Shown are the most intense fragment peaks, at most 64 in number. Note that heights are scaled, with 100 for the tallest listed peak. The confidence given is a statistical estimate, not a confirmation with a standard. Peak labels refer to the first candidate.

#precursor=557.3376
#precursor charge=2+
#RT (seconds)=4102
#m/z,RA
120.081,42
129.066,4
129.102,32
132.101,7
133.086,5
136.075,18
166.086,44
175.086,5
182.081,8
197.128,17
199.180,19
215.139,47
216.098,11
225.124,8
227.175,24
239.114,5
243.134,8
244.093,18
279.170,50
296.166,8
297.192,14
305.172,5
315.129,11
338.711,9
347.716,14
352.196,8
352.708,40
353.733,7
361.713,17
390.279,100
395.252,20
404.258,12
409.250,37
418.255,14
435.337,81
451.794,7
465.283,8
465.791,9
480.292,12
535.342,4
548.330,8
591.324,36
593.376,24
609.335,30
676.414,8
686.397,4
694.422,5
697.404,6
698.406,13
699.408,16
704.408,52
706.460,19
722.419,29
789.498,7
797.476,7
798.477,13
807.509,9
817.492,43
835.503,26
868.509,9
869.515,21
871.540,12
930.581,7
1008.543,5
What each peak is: 120.081 = Imm-F | 166.086 = y(1) | 199.180 = internal-IL-CO | 215.139 = a(2) | 225.124 = b(2)-H2O | 227.175 = internal-IL | 239.114 = internal-TH | 243.134 = b(2) | 279.170 = y(2) | 296.166 = b(5)-H2O(2+) | 305.172 = b(5)(2+) | 352.196 = internal-THI | 352.708 = b(6)-H2O(2+) | 361.713 = b(6)(2+) | 409.250 = b(7)-H2O(2+) | 418.255 = b(7)(2+) | 465.283 = internal-THIL | 465.791 = b(8)-H2O(2+) | 480.292 = internal-IKTH | 548.330 = precursor-H2O(2+) | 591.324 = b(5)-H2O | 609.335 = b(5) | 694.422 = a(6) | 704.408 = b(6)-H2O | 722.419 = b(6) | 807.509 = a(7) | 817.492 = b(7)-H2O | 835.503 = b(7) | 871.540 = y(7) | 930.581 = b(8)-H2O
First choice: EIKTHILLF [99%]
Precursor error: +1.1 ppm
Explained intensity: 54%
Taxon: Homo sapiens
Order not fixed by the main ion series: E1-I2, K3-H5

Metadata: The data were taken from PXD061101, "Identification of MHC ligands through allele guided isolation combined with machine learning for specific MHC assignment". In terms of species, the sample is from Homo sapiens. Experimental condition: strain: LP-1; material: cell line MHC class I immunopeptides; extract: 35% acetonitrile C18 elution. A protease was not used on the sample before the peptides were measured. The measurements used Q Exactive as the mass spectrometer and HCD for fragmentation.